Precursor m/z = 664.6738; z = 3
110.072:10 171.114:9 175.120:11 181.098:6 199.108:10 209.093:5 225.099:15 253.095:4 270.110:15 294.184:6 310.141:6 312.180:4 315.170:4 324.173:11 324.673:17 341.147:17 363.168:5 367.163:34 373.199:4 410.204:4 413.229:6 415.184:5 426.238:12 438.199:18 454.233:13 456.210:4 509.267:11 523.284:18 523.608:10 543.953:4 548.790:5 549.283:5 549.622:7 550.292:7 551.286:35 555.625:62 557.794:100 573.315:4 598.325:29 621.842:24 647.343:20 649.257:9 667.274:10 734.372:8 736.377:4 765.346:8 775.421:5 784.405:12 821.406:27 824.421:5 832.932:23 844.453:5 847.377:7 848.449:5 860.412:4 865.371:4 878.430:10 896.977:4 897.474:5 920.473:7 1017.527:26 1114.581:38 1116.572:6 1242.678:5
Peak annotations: y1 (175.120); y2 (312.180); y3 (413.229); y4 (550.292); y5 (647.343); y5++ (324.173); y6 (734.372); y7 (821.406); y8 (920.473); y9 (1017.527); y9++ (509.267); y10 (1114.581); y10++ (557.794); y15++ (784.405); y16++ (832.932); y16+++ (555.625); b8 (765.346); b9 (878.430); y5-H2O++ (315.170); y10-H2O++ (548.790); y10-NH3++ (549.283); y16-NH3++ (824.421); b2-H2O (209.093); b3-H2O (310.141); b9-H2O (860.412); a2 (199.108); int(PGD) (270.110); int(PPV) (294.184); int(PGDA) (341.147); int(PPGD) (367.163); int(PPGDA) (438.199); int(PGDAL) (454.233); int(PPGDAL) (551.286); immonium H (110.072)
Top candidate: EPTPPGDALPPVSSPHTHR, 0.99
Mods: none
Share of listed intensity explained: 70%

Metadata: Origin (species): Homo sapiens. Fragmentation by HCD.